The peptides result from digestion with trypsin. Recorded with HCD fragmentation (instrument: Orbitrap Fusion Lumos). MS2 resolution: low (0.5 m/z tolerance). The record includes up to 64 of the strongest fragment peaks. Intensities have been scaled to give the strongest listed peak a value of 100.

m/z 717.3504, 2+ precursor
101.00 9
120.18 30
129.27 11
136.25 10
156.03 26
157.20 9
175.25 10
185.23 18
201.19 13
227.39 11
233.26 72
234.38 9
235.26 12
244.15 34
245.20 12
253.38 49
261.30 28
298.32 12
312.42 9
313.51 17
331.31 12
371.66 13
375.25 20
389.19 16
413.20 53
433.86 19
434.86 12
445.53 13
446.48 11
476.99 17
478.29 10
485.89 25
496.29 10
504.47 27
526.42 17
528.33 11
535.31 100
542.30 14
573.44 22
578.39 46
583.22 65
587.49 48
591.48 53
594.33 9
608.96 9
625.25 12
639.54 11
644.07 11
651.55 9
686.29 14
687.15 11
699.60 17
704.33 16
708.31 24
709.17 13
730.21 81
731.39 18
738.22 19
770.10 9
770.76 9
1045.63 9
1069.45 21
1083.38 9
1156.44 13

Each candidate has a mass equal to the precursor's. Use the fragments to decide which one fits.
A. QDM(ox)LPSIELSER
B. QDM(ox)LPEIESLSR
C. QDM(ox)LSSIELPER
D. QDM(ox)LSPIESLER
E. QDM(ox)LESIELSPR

Candidate B: QDM(ox)LPEIESLSR. Matched b and y fragment ions: 3 for A, 7 for B, 4 for C, 4 for D and 3 for E.

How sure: 99%
Annotation:
101.00  a(1)
175.25  y(1)
244.15  b(2)
375.25  y(3)
504.47  b(4)
573.44  y(5)-H2O or a(5)
583.22  b(5)-H2O
591.48  y(5)
704.33  y(6)
708.31  p-H2O^2
730.21  b(6)
731.39  b(6)+i